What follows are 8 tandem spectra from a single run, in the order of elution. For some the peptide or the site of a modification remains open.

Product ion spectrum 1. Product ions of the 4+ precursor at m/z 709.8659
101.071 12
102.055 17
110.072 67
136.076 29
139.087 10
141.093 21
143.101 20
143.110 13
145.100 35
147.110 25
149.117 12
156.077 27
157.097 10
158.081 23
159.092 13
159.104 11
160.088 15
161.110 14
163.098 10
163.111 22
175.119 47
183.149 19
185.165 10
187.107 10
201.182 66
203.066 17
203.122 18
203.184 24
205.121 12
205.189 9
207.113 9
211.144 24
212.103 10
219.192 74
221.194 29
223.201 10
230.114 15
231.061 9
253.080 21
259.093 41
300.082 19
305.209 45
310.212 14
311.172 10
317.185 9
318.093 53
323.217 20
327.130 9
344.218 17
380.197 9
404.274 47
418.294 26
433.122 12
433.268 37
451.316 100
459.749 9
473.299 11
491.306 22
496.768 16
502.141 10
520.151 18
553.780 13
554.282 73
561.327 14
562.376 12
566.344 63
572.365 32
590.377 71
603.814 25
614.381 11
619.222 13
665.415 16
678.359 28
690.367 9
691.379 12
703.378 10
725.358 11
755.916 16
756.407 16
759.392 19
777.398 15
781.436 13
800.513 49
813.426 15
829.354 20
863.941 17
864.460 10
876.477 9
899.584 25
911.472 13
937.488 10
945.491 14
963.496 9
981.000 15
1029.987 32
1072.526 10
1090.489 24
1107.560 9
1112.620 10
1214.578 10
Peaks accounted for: 451.32: y1 +K(itraq8) | 566.34: y2 +D | 665.42: y3 +V | 755.92: y10(2+) | 813.43: y11(2+) +N(deam) | 863.94: y12(2+) +T | 937.49: y13(2+) +F | 981.00: y14(2+) +S | 759.39: y17(3+) +ESV | 433.27: b1 +(itraq8)-Q | 561.33: b2 +Q | 690.37: b3 +E | 777.40: b4 +S | 876.48: b5 +V | 963.50: b6 +S | 1029.99: b15(2+) | 945.49: b6-H2O | 101.07: immonium Q | 102.06: immonium E
Best hit: (itraq8)-QQESVSFTN(deam)DRQGFELVDK(itraq8), very likely / (itraq8)-QQESVSFTNDRQ(deam)GFELVDK(itraq8), long shot
These differ only in where the modification sits.
Taxon: Penaeus vannamei
Stretches of unproven order: D10-E15

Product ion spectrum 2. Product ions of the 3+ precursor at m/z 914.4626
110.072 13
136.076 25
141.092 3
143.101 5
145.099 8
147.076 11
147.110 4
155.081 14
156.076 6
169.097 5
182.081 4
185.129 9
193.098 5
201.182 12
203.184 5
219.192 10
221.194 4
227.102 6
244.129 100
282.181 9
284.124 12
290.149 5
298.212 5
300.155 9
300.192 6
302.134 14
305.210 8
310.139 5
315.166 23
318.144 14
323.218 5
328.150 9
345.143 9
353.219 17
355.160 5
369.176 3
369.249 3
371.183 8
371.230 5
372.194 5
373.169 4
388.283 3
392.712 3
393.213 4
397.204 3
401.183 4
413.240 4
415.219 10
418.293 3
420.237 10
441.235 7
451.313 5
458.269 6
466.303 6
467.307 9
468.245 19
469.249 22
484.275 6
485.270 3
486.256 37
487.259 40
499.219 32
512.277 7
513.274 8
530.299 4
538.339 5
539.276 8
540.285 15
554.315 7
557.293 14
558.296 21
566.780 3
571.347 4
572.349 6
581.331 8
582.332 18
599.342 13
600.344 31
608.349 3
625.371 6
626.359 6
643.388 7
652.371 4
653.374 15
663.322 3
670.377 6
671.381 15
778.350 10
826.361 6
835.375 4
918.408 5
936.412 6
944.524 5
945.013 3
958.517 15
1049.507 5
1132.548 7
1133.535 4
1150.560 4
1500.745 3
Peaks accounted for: 182.08: y1 +Y | 345.14: y2 +Y | 499.22: y4 +PG | 826.36: y7 +PTE | 420.24: b1 +(itraq8)-D | 663.32: b3 +NE | 778.35: b4 +D | 835.38: b5 +G | 936.41: b6 +T | 1049.51: b7 +L | 1150.56: b8 +T | 958.52: b12(2+) | 945.01: y14-H2O(2+) | 918.41: b6-H2O | 1132.55: b8-H2O | 1133.54: b8-NH3 | 136.08: immonium Y
Best hit: (itraq8)-DNEDGTLTIGYK(itraq8)PTEPGYY, near certain
Taxon: Penaeus vannamei
Stretches of unproven order: N2-E3, I9-K12, P13-E15, P16-G17

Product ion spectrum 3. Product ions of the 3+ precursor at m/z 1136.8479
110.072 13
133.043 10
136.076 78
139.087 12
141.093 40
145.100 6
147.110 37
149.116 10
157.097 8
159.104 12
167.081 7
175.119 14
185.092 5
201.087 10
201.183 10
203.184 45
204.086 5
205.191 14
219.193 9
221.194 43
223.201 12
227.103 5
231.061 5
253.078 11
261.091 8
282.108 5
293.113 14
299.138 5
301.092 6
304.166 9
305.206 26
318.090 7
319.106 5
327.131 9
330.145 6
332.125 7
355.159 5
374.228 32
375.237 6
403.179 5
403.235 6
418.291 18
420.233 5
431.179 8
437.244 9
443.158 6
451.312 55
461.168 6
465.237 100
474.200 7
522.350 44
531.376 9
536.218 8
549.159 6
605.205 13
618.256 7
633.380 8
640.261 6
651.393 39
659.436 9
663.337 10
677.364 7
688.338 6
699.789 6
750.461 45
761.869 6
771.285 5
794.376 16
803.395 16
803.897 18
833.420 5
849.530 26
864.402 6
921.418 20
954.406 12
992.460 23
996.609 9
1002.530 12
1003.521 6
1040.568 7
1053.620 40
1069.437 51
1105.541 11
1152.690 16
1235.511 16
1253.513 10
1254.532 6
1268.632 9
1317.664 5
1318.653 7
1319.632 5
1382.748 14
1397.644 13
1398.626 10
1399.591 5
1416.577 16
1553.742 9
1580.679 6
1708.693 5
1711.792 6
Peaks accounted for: 451.31: y1 +K(itraq8) | 522.35: y2 +A | 651.39: y3 +E | 750.46: y4 +V | 849.53: y5 +V | 996.61: y6 +F | 1053.62: y7 +G | 1152.69: y8 +V | 1382.75: y10 +N(deam)D | 465.24: b1 +(itraq8)-C(cam) | 663.34: b3 +PT | 794.38: b4 +M | 954.41: b5 +C(cam) | 1069.44: b6 +D | 1253.51: b8 +PS | 1416.58: b9 +Y | 1708.69: b11 +YE | 633.38: y3-H2O | 1235.51: b8-H2O | 437.24: a1 | 157.10: internal VG | 167.08: internal PS-H2O | 185.09: internal PS | 201.09: internal EA | 231.06: internal N(deam)D | 293.11: internal YE | 299.14: internal YY-CO | 301.09: internal C(cam)SA-H2O | 319.11: internal C(cam)SA | 327.13: internal YY | 330.15: internal PTM | 605.21: internal PTMC(cam)D | 640.26: internal PSYYE | 133.04: immonium C(cam) | 136.08: immonium Y
Best hit: (itraq8)-C(cam)PTMC(cam)DPSYYEC(cam)SAN(deam)DVGFVVEAK(itraq8), likely / (itraq8)-C(cam)PTMC(cam)DPSYYEC(cam)SANDVGFVVEAK(itraq8) at M+1, long shot
Either deamidation, or the instrument picked a heavier isotope.
Taxon: Penaeus vannamei

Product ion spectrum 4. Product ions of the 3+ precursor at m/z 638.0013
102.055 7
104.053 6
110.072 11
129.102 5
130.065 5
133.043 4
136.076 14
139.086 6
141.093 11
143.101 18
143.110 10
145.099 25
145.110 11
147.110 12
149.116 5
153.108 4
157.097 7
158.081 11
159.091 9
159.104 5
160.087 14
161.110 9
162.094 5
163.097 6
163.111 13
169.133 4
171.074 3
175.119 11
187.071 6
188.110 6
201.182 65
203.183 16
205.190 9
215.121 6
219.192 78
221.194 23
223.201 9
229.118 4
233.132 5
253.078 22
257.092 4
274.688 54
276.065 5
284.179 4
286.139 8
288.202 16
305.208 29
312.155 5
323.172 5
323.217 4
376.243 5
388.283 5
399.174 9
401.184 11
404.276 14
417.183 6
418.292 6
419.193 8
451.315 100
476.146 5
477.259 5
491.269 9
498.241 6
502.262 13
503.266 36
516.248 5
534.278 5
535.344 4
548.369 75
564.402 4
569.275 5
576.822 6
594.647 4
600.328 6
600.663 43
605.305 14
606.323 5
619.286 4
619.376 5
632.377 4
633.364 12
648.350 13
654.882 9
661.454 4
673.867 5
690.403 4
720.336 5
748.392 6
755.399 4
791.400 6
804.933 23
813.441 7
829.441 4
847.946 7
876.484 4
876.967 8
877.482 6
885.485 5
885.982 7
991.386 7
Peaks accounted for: 451.32: y1 +K(itraq8) | 548.37: y2 +P | 274.69: y2(2+) | 661.45: y3 +L | 187.07: b2 +EG | 286.14: b3 +V | 417.18: b4 +M | 516.25: b5 +V | 991.39: b9 | 804.93: y11-H2O(2+) | 399.17: b4-H2O | 498.24: b5-H2O | 569.28: b6-H2O | 102.06: a1 | 476.15: internal AEC(cam)D | 104.05: immonium M | 133.04: immonium C(cam)
Best hit: EGVMVAEC(cam)DLFLPK(itraq8), near certain
Taxon: Penaeus vannamei
Stretches of unproven order: E1-G2, A6-D9, L10-F11

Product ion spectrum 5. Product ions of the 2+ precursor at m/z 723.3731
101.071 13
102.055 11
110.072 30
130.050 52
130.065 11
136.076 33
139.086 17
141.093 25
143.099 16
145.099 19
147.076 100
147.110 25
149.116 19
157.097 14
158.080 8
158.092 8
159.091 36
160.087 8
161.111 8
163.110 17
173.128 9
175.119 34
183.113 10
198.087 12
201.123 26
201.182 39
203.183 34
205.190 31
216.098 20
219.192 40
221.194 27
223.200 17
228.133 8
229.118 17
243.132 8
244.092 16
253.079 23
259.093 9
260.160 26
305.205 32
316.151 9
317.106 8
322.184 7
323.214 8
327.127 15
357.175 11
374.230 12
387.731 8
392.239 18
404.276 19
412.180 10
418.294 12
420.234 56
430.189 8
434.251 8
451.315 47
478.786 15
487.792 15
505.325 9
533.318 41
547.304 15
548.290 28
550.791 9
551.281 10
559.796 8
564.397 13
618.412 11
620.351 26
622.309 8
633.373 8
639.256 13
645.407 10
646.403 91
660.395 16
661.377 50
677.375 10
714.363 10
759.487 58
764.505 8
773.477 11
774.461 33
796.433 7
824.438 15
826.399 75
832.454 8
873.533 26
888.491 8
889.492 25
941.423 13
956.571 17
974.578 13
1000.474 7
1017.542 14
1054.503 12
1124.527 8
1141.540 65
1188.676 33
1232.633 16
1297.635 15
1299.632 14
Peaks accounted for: 175.12: y1 +R | 322.18: y2 +F | 622.31: y4 +WN | 826.40: y6 +GF | 941.42: y7 +D | 1054.50: y8 +L | 392.24: b1 +(itraq8)-S | 505.33: b2 +L | 620.35: b3 +D | 677.38: b4 +G | 824.44: b5 +F | 158.09: y1-NH3 | 714.36: parent-H2O(2+) | 159.09: immonium W
Best hit: (itraq8)-SLDGFWNFR, toss-up

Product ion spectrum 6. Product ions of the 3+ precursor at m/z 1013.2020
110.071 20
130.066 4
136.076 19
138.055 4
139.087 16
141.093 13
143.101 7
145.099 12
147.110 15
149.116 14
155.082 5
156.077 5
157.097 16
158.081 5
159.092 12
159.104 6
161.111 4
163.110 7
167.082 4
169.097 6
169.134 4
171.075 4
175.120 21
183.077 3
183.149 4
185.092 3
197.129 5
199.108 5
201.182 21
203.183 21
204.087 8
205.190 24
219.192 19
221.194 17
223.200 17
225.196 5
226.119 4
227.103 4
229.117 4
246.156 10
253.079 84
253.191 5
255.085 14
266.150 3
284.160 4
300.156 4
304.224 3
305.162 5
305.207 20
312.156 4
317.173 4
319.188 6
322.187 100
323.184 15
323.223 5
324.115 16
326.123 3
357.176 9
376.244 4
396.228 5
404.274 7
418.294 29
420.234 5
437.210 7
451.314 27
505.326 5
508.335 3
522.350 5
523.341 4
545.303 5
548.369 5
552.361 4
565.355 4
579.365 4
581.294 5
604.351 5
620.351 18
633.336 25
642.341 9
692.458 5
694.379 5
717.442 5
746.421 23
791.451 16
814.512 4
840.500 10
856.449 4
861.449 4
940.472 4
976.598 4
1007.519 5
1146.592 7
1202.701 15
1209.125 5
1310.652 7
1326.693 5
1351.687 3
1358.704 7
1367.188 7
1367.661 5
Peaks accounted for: 175.12: y1 +R | 322.19: y2 +F | 437.21: y3 +D | 633.34: y5 +PV | 317.17: y5(2+) | 746.42: y6 +I | 861.45: y7 +D | 1326.69: y12 | 1310.65: y20(2+) | 418.29: b1 +(itraq8)-L | 505.33: b2 +S | 856.45: b9(2+) | 1146.59: b15(2+) | 1358.70: b19(2+) | 305.16: y2-NH3 | 1007.52: parent-NH3(3+) | 300.16: internal ALD | 312.16: internal PVD | 581.29: internal PPSALD | 136.08: immonium Y | 159.09: immonium W
Best hit: (itraq8)-LSNGTWEYK(itraq8)PPSALDIPVDFR + an aluminium ion in place of three protons (+23.958 Da) (site open), toss-up

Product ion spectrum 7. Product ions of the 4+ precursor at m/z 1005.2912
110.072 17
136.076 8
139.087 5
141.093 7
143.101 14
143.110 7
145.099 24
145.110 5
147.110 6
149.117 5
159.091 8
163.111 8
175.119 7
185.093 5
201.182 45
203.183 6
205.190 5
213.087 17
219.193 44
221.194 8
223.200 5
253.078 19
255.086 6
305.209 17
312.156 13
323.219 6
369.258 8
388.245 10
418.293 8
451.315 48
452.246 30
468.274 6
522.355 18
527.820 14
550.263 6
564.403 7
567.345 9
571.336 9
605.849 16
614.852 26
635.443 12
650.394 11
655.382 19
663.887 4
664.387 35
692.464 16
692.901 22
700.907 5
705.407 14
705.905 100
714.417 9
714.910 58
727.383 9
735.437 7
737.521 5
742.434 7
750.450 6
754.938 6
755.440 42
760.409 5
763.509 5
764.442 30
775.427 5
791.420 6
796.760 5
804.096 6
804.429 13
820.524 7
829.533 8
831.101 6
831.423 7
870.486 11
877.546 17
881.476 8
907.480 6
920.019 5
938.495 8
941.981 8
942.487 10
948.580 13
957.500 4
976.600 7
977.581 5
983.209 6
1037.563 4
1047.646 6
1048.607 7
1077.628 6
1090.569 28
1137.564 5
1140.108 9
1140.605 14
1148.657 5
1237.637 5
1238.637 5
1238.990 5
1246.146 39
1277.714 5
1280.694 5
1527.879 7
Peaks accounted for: 451.32: y1 +K(itraq8) | 522.36: y2 +A | 635.44: y3 +L | 692.46: y4 +G | 763.51: y5 +A | 820.52: y6 +G | 877.55: y7 +G | 948.58: y8 +A | 1077.63: y9 +E | 1148.66: y10 +A | 941.98: y16(2+) | 1090.57: y19(2+) +PSI | 727.38: y19(3+) | 1140.11: y20(2+) +V | 760.41: y20(3+) | 1246.15: y22(2+) +PD | 831.10: y22(3+) | 737.52: b1 +(itraq8)-K(itraq8) | 369.26: b1(2+) | 527.82: b4(2+) +STE | 571.34: b5(2+) +S | 614.85: b6(2+) +S | 664.39: b7(2+) +V | 714.91: b8(2+) +T | 1527.88: b9 +V | 764.44: b9(2+) | 870.49: b11(2+) +PD | 920.02: b12(2+) +V | 796.76: b17(3+) | 957.50: b21(3+) | 1237.64: y22-NH3(2+) | 605.85: b6-H2O(2+) | 655.38: b7-H2O(2+) | 705.91: b8-H2O(2+) | 755.44: b9-H2O(2+) | 185.09: internal PS | 213.09: internal PD | 312.16: internal VPD | 550.26: internal PSIHD | 110.07: immonium H | 942.49: y16(2+) 13C | 1140.61: y20(2+) 13C
Best hit: (itraq8)-K(itraq8)STESSVTVPDVPSIHDLFAEAEAGGAGLAK(itraq8), carrying a sodium ion in place of a proton (+21.982 Da) at an undetermined site, very likely

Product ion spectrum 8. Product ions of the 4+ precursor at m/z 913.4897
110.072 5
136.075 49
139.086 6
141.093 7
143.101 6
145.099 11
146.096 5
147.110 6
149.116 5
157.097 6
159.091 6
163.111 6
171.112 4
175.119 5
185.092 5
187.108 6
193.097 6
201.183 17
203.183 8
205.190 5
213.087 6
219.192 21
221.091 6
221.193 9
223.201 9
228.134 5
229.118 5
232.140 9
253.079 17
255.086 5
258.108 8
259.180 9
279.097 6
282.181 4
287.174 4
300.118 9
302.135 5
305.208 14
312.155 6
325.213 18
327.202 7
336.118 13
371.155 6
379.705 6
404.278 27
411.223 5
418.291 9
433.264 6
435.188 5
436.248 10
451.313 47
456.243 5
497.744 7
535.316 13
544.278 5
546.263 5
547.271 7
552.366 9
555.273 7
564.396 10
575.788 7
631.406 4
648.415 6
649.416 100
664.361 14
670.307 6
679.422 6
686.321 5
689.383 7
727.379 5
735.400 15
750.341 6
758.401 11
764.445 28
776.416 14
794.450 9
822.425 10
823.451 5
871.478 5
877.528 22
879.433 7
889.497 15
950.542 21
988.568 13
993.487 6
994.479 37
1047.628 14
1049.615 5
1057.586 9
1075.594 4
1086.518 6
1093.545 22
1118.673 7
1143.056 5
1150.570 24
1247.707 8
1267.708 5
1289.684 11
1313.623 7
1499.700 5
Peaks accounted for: 451.31: y1 +K(itraq8) | 552.37: y2 +T | 649.42: y3 +P | 325.21: y3(2+) | 764.45: y4 +D | 877.53: y5 +I | 1047.63: y7 +GI | 1118.67: y8 +A | 1247.71: y9 +E | 1075.59: y18(2+) | 404.28: b1 +(itraq8)-V | 535.32: b2 +M | 664.36: b3 +E | 735.40: b4 +A | 822.43: b5 +S | 994.48: b7 +GD | 1093.55: b8 +V | 1150.57: b9 +G | 1313.62: b10 +Y | 1499.70: b12 +DA | 631.41: y3-H2O | 157.10: internal VG | 171.11: internal GI | 185.09: internal DP-CO | 193.10: internal GY-CO | 213.09: internal DP | 221.09: internal GY | 228.13: internal NL | 229.12: internal VE | 258.11: internal DAA | 279.10: internal YD | 327.20: internal VNL | 336.12: internal GYD | 435.19: internal DVGY | 456.24: internal NLVE | 136.08: immonium Y
Best hit: (itraq8)-VMEASGDVGYDAATGTFVNLVEAGIIDPTK(itraq8) at M+2, likely / (itraq8)-VMEASGDVGYDAATGTFVN(deam)LVEAGIIDPTK(itraq8) at M+1, long shot
Either deamidation, or the instrument picked a heavier isotope.

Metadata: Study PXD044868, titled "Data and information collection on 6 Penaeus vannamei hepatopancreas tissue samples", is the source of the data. The specimen is from Penaeus vannamei. Conditions of this sample: material: hepatopancreas; treatment: white spot syndrome virus infection; time: 12 h post infection. The digestion used trypsin. Measured on Q Exactive HF.